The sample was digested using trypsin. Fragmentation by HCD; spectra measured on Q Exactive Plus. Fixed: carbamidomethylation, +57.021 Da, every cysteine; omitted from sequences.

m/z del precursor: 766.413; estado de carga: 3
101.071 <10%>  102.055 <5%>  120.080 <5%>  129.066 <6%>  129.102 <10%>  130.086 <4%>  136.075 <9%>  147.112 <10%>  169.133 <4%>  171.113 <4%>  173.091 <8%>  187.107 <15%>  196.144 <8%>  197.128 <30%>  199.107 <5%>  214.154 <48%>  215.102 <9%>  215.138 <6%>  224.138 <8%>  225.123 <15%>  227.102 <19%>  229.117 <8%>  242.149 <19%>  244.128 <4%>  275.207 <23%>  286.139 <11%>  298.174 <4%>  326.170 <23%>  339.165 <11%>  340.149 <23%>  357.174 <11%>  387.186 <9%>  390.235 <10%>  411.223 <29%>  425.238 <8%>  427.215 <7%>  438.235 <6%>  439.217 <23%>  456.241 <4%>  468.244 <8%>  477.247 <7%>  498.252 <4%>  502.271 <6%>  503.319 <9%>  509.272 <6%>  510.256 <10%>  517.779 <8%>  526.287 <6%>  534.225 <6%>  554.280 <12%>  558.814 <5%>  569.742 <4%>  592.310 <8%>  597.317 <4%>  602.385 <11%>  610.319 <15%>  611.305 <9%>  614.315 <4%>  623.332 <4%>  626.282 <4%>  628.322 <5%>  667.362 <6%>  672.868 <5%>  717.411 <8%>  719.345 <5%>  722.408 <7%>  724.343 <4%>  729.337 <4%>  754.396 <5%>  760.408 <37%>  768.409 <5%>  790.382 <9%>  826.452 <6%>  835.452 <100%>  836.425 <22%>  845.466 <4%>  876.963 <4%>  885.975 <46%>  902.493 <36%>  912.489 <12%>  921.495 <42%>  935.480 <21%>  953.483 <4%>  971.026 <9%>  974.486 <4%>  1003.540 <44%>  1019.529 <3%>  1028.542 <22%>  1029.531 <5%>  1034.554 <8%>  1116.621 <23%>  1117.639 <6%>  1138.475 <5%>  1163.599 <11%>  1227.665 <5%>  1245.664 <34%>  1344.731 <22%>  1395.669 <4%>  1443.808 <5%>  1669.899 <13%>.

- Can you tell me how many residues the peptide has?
  It has 21 residues.

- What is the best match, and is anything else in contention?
  QLDVATPEVVELTGQDVLDKK 0.99

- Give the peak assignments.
    101.071 a(1)
  102.055 imm E
  129.102 y(1)-H2O
  130.086 y(1)-NH3
  147.112 y(1)
  171.113 int(VA)
  173.091 int(AT)
  187.107 y(3)-NH3 2+
  197.128 int(LT-H2O)
  199.107 int(TP)
  214.154 a(2)
  215.102 int(DV)
  215.138 int(LT)
  224.138 b(2)-H2O
  225.123 b(2)-NH3
  227.102 int(PE)
  229.117 int(LD)
  242.149 b(2)
  244.128 int(DK)
  275.207 y(2)
  286.139 int(DVA)
  326.170 int(PEV)
  339.165 b(3)-H2O
  340.149 b(3)-NH3
  357.174 b(3)
  387.186 int(DVAT)
  390.235 y(3)
  425.238 int(PEVV)
  427.215 int(TPEV)
  438.235 b(4)-H2O
  439.217 b(4)-NH3
  456.241 b(4)
  502.271 y(9) 2+
  503.319 y(4)
  509.272 b(5)-H2O
  510.256 b(5)-NH3
  554.280 int(PEVVE)
  558.814 y(10) 2+
  602.385 y(5)
  610.319 b(6)-H2O
  611.305 b(6)-NH3
  623.332 y(11) 2+
  628.322 b(6)
  667.362 int(PEVVEL)
  672.868 y(12) 2+
  717.411 y(6)
  722.408 y(13) 2+
  760.408 precursor-H2O 3+
  826.452 y(15)-H2O 2+
  835.452 y(15) 2+
  845.466 y(7)
  876.963 y(16)-H2O 2+
  885.975 y(16) 2+
  902.493 y(8)
  912.489 y(17)-H2O 2+
  921.495 y(17) 2+
  935.480 b(9)-H2O
  953.483 b(9)
  971.026 y(18) 2+
  1003.540 y(9)
  1019.529 y(19)-H2O 2+
  1028.542 y(19) 2+
  1034.554 b(10)-H2O
  1116.621 y(10)
  1163.599 b(11)-H2O
  1227.665 y(11)-H2O
  1245.664 y(11)
  1344.731 y(12)
  1443.808 y(13)
  1669.899 y(15)